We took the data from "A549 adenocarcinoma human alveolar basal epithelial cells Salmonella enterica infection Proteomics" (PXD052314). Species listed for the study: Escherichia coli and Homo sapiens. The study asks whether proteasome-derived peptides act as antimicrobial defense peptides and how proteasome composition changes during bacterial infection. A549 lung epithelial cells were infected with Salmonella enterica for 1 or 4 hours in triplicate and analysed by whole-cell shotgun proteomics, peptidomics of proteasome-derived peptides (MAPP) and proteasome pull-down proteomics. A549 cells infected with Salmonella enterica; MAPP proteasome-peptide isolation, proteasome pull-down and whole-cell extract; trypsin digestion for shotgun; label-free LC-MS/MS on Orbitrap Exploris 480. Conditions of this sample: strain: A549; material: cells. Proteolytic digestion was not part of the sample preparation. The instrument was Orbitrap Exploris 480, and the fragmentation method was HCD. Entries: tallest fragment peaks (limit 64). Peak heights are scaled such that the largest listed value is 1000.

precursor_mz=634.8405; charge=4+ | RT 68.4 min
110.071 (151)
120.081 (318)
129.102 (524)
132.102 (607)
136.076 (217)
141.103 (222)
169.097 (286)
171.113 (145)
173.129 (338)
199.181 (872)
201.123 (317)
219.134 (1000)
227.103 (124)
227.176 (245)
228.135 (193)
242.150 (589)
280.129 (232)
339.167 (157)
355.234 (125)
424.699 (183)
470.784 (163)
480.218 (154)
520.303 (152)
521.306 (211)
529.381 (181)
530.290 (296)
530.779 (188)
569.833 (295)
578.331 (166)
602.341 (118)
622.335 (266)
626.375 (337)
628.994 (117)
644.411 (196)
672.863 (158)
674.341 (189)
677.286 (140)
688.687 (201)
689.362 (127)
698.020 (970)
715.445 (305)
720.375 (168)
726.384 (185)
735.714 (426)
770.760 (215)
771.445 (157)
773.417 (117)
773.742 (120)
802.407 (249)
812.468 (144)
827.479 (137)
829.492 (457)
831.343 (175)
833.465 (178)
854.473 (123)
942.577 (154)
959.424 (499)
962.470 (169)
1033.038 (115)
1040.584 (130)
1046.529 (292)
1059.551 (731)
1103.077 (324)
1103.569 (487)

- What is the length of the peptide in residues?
  Number of residues: 23.

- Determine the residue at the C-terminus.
  L/I, that is, leucine or isoleucine.

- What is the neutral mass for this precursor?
  First m/z − 1.00728, then × 4: 2535.333 Da.

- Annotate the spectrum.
  219.134: y2 | 698.020: b19+++ | 132.102: y1 | 1103.569: b20++ 13C | 735.714: b20+++ | 1103.077: b20++ | 120.081: F immonium | 201.123: y2-H2O | 1046.529: b19++ | 622.335: b11++ | 802.407: b15++ | 521.306: b9++ | 674.341: b18+++ | 470.784: b8++ | 672.863: b12++ | 827.479: b7 | 773.417: b21+++

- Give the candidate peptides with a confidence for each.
  #1 KRDLAKDITSDTSGDFRNALLSL, very high, 99%

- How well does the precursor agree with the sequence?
  The calculated m/z equals 634.8396; accordingly, the error equals +1.4 ppm.

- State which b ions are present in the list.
  b7, b8, b9, b11, b12, b15, b18, b19, b20 and b21.